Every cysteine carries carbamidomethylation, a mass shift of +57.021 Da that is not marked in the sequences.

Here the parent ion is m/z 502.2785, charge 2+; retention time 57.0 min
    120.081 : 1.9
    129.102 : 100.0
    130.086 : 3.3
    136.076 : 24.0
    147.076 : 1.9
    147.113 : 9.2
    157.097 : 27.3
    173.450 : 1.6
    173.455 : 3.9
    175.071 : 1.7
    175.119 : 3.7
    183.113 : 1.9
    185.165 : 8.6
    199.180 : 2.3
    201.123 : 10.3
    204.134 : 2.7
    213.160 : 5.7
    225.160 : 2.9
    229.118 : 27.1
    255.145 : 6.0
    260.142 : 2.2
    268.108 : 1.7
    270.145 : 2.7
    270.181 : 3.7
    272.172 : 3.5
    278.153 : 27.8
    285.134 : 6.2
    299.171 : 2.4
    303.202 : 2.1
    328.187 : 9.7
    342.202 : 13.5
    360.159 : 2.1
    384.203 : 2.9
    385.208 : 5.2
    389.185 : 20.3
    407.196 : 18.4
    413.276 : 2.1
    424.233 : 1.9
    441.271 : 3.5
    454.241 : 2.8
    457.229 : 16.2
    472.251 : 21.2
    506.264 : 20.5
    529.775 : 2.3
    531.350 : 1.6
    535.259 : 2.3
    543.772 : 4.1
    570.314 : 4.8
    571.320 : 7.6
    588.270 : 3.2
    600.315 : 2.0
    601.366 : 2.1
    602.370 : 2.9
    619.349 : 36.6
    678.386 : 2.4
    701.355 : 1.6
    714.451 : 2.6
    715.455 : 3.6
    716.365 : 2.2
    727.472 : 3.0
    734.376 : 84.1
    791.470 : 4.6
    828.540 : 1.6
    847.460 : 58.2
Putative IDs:
  GVIDLVEMK (99%)
PTMs: none
Precursor error: +0.5 ppm
Matched intensity: 77%
Cleavages seen: 7 of 8
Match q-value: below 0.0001
Protein's organism: Sulfurospirillum multivorans
Measured neutral mass: 1002.542 Da
Order not fixed by the main ion series: G1-V2
Assigned peaks: {"a2": 129.102, "y1-NH3": 130.086, "y1": 147.113, "b2": 157.097, "VI-CO internal": 185.165, "ID-CO internal": 201.123, "VI internal": 213.160, "ID internal": 229.118, "y2-H2O": 260.142, "b3": 270.181, "y2": 278.153, "VID internal": 328.187, "IDL internal": 342.202, "VEM internal": 360.159, "b4": 385.208, "y3-H2O": 389.185, "y3": 407.196, "y7++": 424.233, "VIDL internal": 441.271, "DLVE internal": 457.229, "y4": 506.264, "y5": 619.349, "y6-H2O": 716.365, "y6": 734.376, "y7": 847.460}

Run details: Species in the dataset: Sulfurospirillum multivorans and Sulfurospirillum cavolei NBRC 109482. Cells lysed by bead mill; crude extract run briefly into SDS gel, band excised, reduced, alkylated, trypsin digested, ZipTip desalted; nano-LC C18 90 min gradient, Orbitrap Fusion DDA with HCD. Proteins were digested with trypsin. Fragmentation by HCD; spectra measured on Orbitrap Fusion.